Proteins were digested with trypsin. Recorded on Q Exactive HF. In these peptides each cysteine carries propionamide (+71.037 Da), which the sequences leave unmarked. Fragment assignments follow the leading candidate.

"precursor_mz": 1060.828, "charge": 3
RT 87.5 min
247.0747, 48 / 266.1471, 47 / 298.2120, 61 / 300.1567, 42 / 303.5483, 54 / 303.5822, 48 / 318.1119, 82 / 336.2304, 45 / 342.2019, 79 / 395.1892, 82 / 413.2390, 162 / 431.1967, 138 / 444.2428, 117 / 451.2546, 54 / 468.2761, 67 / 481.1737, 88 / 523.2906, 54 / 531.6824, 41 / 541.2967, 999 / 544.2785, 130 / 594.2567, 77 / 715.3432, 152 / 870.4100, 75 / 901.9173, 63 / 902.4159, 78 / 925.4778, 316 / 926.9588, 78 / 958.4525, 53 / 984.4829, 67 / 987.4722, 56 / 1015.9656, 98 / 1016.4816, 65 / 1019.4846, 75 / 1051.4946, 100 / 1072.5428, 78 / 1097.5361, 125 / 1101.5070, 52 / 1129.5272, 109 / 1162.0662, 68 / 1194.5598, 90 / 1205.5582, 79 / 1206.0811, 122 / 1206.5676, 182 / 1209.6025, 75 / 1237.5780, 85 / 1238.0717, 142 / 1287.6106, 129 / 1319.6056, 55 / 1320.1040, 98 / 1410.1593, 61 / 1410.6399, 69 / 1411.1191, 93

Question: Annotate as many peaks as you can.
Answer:
444.24: y4
541.30: y5
715.34: y6
925.48: y8
1072.54: y9
1209.60: y10
901.92: y15 2+
958.45: y16 2+
1015.97: y17 2+
1051.49: y18 2+
1129.53: y20 2+
1237.58: y22 2+
298.21: b3
413.24: b4
544.28: b5
523.29: y5-H2O
1019.48: y18-CH4SO 2+
1097.54: y20-CH4SO 2+
247.07: DM internal
266.15: PPA internal
300.16: ADL internal
342.20: LID internal
395.19: PPAE internal
902.42: y15 2+ isotope
1238.07: y22 2+ isotope

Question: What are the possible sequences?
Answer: ALIDMYSEGVADLGEM(+15.99)IM(+15.99)HFPLCPPAEK, probability 99%

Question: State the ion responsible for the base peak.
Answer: It is y5 at m/z 541.2967: the last 5 residues (PPAEK), charge 1+.

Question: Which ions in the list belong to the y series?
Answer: y4, y5, y6, y8, y9, y10, y15, y16, y17, y18, y20 and y22.

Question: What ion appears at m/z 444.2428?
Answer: m/z 444.2428 = y4; the last 4 residues (PAEK), charge 1+.